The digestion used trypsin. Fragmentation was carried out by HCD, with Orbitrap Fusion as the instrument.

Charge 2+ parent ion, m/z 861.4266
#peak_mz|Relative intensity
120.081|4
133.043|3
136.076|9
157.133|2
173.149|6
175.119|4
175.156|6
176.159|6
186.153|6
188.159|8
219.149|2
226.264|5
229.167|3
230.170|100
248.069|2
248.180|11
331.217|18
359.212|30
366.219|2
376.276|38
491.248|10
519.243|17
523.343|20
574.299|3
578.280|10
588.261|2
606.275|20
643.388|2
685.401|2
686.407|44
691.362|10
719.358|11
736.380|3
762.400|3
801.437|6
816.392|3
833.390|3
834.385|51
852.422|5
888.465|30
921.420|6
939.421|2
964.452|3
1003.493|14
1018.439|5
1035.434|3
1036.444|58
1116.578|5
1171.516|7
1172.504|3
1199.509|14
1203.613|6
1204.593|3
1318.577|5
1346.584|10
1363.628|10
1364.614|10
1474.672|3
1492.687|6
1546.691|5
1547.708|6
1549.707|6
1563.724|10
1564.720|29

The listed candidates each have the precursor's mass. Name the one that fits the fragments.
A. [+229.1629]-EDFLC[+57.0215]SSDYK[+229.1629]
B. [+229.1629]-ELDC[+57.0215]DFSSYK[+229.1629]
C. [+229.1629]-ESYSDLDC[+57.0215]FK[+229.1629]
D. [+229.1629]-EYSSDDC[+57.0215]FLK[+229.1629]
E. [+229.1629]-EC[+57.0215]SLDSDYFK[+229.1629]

E, [+229.1629]-EC[+57.0215]SLDSDYFK[+229.1629]. Matched fragment ions of the b and y series: 4 for A, 4 for B, 6 for C, 4 for D and 18 for E.

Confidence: 99%
Ion assignments: 376.28 -> y1 | 523.34 -> y2 | 686.41 -> y3 | 801.44 -> y4 | 888.47 -> y5 | 1003.49 -> y6 | 1116.58 -> y7 | 1203.61 -> y8 | 1363.63 -> y9 | 359.21 -> b1 | 519.24 -> b2 | 606.28 -> b3 | 719.36 -> b4 | 834.39 -> b5 | 921.42 -> b6 | 1036.44 -> b7 | 1199.51 -> b8 | 1346.58 -> b9 | 588.26 -> b3-H2O | 1018.44 -> b7-H2O | 331.22 -> a1 | 491.25 -> a2 | 578.28 -> a3 | 691.36 -> a4 | 1171.52 -> a8 | 1318.58 -> a9 | 852.42 -> precursor-H2O++ | 248.07 -> internal-C[+57.0215]S | 120.08 -> imm. F | 133.04 -> imm. C(cam) | 136.08 -> imm. Y | 230.17 -> intact tag